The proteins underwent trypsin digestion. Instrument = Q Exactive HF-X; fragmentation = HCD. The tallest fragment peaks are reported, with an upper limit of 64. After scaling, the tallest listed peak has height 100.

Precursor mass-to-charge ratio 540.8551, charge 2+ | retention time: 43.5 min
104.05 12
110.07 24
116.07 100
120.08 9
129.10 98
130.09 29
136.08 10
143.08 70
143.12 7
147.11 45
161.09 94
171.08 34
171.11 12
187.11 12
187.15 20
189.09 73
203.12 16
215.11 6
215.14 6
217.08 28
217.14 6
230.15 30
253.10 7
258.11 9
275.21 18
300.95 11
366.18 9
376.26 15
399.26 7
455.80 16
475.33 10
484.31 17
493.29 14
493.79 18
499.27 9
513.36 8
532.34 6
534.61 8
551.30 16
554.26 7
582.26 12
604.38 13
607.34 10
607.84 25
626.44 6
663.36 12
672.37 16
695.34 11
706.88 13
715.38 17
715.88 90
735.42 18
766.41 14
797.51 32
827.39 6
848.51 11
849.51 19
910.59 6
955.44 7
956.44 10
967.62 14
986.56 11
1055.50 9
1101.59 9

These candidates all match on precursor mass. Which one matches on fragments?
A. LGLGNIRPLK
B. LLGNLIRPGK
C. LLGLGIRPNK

The answer is A.

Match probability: 99%
Labelled peaks: 147.11 y1; 513.36 y4; 626.44 y5; 797.51 y7; 399.26 y7^2+; 910.59 y8; 455.80 y8^2+; 967.62 y9; 484.31 y9^2+; 171.11 b2; 129.10 y1-18; 130.09 y1-17; 143.12 a2; 532.34 p-17^2+